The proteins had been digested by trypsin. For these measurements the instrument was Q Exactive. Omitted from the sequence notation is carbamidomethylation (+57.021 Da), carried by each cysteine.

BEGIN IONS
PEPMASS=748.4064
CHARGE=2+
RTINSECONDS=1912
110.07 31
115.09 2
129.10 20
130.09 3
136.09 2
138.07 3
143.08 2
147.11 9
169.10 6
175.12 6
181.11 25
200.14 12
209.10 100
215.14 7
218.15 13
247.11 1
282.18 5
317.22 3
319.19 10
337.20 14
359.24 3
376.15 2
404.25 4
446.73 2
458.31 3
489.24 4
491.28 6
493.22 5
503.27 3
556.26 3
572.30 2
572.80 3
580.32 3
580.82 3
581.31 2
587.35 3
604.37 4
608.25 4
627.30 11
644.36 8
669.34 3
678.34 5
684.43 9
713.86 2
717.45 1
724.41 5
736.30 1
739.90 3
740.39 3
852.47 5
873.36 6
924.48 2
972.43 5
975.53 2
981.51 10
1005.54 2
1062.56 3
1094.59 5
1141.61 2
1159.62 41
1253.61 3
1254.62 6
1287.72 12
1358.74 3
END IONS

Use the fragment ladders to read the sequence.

The precursor sits at m/z 748.4064 with charge 2+, so the neutral mass is 1494.798 Da.

Stepping through the y ions from the C-terminus, beginning from water plus a proton (19.018):
y1 147.11: +128.09 = K
y2 218.15: +71.04 = A
y3 317.22: +99.07 = V
y4 404.25: +87.03 = S
y5 491.28: +87.03 = S
y6 604.37: +113.09 = L/I
y7 717.45: +113.08 = L/I
y9 975.53: +258.08 = possibly E + E
y10 1062.56: +87.03 = S
y11 1159.62: +97.06 = P
y12 1287.72: +128.10 = K
y13 1358.74: +71.02 = A
What is left from the last y ion to MH+: 137.07 = H

b ions, from the N-terminus, starting at a proton (1.007):
b2 209.10: +208.09 = possibly A + H (order not shown)
b3 337.20: +128.10 = K
b? 1005.54: +668.34 = an open gap

Partial sequence: HAKPS(258.08 Da)LLSSVAK. Leu and Ile weigh the same, so both are written L.

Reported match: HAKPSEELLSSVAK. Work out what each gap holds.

258.08 Da is EE, whose residues add up to 258.085.
Total: 1494.804 Da calculated, 1494.798 Da from the precursor.

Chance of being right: 99%
Annotated peaks: b2 209.10, y11 1159.62, imm H 110.07, a2 181.11, y1-H2O 129.10, b3 337.20, y2 218.15, y12 1287.72, y2-H2O 200.14, b3-H2O 319.19, y1 147.11, y12++ 644.36, y5 491.28, y6 604.37, y4 404.25, b9++ 503.27, y11++ 13C 580.82, y1-NH3 130.09, int(PSEELL) 669.34, y3 317.22, int(PSEEL) 556.26, prec-NH3++ 739.90, y13 1358.74, y11++ 580.32, y10 1062.56, y11-H2O 1141.61, b11-H2O++ 581.31, y9 975.53, b9 1005.54, b8++ 446.73, y7 717.45
Probable second peptide in the scan: EIPAIVHQDGTCR (2+), giving y1 175.12, y4 493.22, y5 608.25, y6 736.30, y7 873.36, y8 972.43, y11 1253.61